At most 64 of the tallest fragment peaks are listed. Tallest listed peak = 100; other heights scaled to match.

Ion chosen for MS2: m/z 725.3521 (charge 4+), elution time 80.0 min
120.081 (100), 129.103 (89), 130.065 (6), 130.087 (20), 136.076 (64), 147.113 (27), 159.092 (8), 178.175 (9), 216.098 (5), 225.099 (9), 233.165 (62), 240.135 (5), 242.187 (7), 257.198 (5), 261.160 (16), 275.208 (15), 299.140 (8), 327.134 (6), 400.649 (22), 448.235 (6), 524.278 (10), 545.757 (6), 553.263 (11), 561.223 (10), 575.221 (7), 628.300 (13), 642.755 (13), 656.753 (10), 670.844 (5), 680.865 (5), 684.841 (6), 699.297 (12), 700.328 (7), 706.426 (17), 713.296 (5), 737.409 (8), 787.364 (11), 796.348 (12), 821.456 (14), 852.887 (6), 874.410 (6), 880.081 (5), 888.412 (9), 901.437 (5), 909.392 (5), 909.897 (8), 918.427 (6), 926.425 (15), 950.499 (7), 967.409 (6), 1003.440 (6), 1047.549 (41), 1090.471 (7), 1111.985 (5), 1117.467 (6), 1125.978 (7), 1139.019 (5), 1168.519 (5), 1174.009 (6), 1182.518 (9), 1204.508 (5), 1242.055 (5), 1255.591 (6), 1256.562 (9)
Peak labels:
147.113  y1+ +K
275.208  y2+ +K
706.426  y7+
821.456  y8+ +D
950.499  y9+ +E
1047.549  y10+ +P
524.278  y10++
680.865  y13++ +GQK
737.409  y14++ +L
880.081  y23+++
261.160  b2+ +FL
926.425  b15++
1182.518  b21++
129.103  y1-H2O+
130.087  y1-NH3+
257.198  y2-H2O+
1174.009  b21-NH3++
233.165  a2+
216.098  internal NT
242.187  internal LK
299.140  internal YY-CO
327.134  internal YY
120.081  immonium F
136.076  immonium Y
159.092  immonium W
Proposed peptides:
- FLNTNGDWYYILGQKPEDGGGFLKK with a calcium ion in place of two protons (+37.947 Da) (unlocalised) 0.40
Observed mass: 2897.379 Da

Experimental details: Digestion was done with trypsin. Peptides were fragmented with HCD and the spectra were recorded on Orbitrap Fusion Lumos.